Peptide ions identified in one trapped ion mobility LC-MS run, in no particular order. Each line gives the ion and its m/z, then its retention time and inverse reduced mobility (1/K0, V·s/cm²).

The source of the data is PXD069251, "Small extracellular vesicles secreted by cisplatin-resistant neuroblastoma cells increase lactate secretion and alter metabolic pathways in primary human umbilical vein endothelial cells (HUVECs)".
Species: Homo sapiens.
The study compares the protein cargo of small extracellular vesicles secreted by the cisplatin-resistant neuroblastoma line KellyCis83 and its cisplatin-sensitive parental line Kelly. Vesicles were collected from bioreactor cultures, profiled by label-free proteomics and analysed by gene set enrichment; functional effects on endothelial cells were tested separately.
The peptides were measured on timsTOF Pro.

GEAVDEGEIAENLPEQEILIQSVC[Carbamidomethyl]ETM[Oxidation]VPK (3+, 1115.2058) RT 49.3 min; 1/K0 = 1.085
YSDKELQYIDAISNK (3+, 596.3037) RT 30.8 min; 1/K0 = 0.844
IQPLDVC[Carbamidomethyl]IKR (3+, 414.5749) RT 23.9 min; 1/K0 = 0.737
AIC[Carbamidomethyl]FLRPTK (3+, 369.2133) RT 21.5 min; 1/K0 = 0.709
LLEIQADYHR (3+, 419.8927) RT 22.4 min; 1/K0 = 0.746
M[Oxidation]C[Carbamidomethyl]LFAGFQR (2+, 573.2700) RT 31.9 min; 1/K0 = 0.882
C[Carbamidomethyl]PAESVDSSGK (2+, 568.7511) RT 9.5 min; 1/K0 = 0.881
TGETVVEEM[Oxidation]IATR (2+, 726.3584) RT 22.9 min; 1/K0 = 0.972
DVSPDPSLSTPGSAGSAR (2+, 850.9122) RT 22.5 min; 1/K0 = 1.028
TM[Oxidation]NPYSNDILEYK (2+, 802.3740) RT 30.2 min; 1/K0 = 1.048
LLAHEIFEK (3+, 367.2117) RT 22.5 min; 1/K0 = 0.757
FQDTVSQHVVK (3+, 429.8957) RT 14.9 min; 1/K0 = 0.741
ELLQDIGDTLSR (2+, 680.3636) RT 40.1 min; 1/K0 = 0.957
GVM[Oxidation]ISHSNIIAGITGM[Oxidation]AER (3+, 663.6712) RT 32.5 min; 1/K0 = 0.941
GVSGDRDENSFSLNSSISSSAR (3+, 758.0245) RT 24.2 min; 1/K0 = 0.915
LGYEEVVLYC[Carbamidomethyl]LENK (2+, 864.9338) RT 45.2 min; 1/K0 = 1.069
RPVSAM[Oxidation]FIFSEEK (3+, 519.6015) RT 27.9 min; 1/K0 = 0.784
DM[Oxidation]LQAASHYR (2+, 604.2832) RT 12.6 min; 1/K0 = 0.931
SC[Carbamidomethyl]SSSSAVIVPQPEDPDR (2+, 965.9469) RT 24.9 min; 1/K0 = 1.094
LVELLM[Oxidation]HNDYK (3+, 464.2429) RT 24.2 min; 1/K0 = 0.772
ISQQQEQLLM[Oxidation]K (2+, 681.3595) RT 17.9 min; 1/K0 = 0.966
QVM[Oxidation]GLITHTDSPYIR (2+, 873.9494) RT 25.8 min; 1/K0 = 1.095
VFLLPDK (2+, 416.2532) RT 31.8 min; 1/K0 = 0.755
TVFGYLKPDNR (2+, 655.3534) RT 24.4 min; 1/K0 = 0.970
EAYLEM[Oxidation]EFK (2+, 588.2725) RT 26.8 min; 1/K0 = 0.910
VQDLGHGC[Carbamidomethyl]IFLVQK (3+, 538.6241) RT 29.9 min; 1/K0 = 0.794
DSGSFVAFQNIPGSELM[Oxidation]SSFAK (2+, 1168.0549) RT 47.7 min; 1/K0 = 1.244
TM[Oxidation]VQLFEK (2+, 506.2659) RT 23.1 min; 1/K0 = 0.844
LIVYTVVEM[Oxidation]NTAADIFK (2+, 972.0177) RT 48.2 min; 1/K0 = 1.150
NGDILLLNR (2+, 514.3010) RT 31.1 min; 1/K0 = 0.852
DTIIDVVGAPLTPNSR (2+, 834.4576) RT 43.4 min; 1/K0 = 1.053
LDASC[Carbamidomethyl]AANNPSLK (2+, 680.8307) RT 16.8 min; 1/K0 = 0.946
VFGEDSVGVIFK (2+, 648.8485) RT 40.7 min; 1/K0 = 0.935
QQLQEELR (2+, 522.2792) RT 16.0 min; 1/K0 = 0.870
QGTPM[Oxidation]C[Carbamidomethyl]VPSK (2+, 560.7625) RT 10.2 min; 1/K0 = 0.865
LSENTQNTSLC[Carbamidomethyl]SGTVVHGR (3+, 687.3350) RT 16.9 min; 1/K0 = 0.914
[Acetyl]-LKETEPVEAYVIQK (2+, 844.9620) RT 30.7 min; 1/K0 = 1.067
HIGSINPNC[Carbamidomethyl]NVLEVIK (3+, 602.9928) RT 34.4 min; 1/K0 = 0.796
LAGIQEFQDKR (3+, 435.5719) RT 20.1 min; 1/K0 = 0.740
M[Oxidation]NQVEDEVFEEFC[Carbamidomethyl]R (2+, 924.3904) RT 40.6 min; 1/K0 = 1.056
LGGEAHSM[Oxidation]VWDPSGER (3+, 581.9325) RT 19.3 min; 1/K0 = 0.817
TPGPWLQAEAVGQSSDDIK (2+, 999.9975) RT 35.3 min; 1/K0 = 1.177
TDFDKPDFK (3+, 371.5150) RT 17.8 min; 1/K0 = 0.707
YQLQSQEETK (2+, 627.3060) RT 12.0 min; 1/K0 = 0.921
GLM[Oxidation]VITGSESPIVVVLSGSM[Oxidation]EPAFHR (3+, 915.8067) RT 49.8 min; 1/K0 = 1.124
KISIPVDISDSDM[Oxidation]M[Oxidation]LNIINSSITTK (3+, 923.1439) RT 44.5 min; 1/K0 = 0.999
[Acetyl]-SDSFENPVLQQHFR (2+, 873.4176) RT 33.7 min; 1/K0 = 1.080
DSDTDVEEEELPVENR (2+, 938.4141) RT 27.4 min; 1/K0 = 1.078
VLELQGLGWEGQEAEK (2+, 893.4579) RT 39.4 min; 1/K0 = 1.092
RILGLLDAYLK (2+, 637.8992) RT 42.4 min; 1/K0 = 0.948
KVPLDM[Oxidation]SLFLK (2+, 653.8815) RT 32.8 min; 1/K0 = 0.950
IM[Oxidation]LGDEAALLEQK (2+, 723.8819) RT 36.3 min; 1/K0 = 0.978
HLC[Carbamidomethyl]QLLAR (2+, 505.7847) RT 17.0 min; 1/K0 = 0.865
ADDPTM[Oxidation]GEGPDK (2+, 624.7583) RT 10.0 min; 1/K0 = 0.883
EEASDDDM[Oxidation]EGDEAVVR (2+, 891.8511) RT 15.5 min; 1/K0 = 1.037
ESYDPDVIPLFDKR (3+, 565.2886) RT 38.7 min; 1/K0 = 0.874
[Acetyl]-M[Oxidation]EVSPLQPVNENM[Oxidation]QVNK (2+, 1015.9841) RT 30.9 min; 1/K0 = 1.135
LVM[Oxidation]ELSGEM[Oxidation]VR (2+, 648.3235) RT 20.7 min; 1/K0 = 0.920